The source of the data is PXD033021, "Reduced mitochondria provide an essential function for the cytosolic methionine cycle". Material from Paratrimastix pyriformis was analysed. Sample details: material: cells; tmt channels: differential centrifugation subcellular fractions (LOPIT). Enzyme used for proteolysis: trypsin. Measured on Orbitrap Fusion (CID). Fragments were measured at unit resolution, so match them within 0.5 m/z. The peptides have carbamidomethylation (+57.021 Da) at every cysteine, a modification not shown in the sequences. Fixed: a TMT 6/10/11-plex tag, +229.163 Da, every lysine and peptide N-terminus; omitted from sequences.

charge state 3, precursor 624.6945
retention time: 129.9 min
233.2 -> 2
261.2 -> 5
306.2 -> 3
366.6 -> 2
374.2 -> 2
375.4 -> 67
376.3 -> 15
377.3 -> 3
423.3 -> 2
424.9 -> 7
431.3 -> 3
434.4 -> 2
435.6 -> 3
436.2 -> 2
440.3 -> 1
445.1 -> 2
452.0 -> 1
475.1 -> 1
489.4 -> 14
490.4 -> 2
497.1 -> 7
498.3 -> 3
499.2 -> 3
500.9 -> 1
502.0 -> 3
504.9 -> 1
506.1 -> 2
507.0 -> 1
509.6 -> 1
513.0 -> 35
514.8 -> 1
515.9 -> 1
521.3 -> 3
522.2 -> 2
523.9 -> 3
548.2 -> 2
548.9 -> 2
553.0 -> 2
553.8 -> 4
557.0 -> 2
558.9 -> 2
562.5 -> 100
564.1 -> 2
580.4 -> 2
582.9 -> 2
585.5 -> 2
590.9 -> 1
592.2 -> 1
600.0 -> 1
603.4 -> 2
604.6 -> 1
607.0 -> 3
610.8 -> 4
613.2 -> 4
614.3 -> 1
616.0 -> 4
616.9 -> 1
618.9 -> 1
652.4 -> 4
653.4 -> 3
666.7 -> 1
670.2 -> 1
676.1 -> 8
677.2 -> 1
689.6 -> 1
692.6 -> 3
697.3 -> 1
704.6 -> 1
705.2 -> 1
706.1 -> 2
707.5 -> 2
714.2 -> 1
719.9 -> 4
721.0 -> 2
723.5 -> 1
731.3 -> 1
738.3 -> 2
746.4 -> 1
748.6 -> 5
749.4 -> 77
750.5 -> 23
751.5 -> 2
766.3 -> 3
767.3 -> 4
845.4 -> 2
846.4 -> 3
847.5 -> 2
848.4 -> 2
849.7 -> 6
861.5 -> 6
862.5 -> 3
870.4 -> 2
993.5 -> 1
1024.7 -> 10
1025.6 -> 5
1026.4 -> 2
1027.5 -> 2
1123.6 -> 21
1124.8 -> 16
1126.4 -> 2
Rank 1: LEQGGFYVPYLK
ID confidence: confident, 99%
Next best: none close
Monoisotopic mass: 1871.0599 Da
Intensity explained: 68%
Bond coverage: 6 of 11
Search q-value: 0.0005
Protein match: Uncharacterized protein (PAPYR_6556, A0ABQ8UJJ6)
Location: 340-351
Neutral mass: 1871.062 Da
Order taken from the database: L1-F6
Fragment matches: 375.4 -> y4++, 376.3 -> y1, 377.3 -> y1 isotope, 431.3 -> b6++, 489.4 -> y2, 490.4 -> y2 isotope, 513.0 -> b7++, 562.5 -> b8++, 610.8 -> b9++, 652.4 -> y3, 749.4 -> y4, 750.5 -> y4 isotope, 861.5 -> b6, 862.5 -> b6 isotope, 1024.7 -> b7, 1025.6 -> b7 isotope, 1123.6 -> b8, 1124.8 -> b8 isotope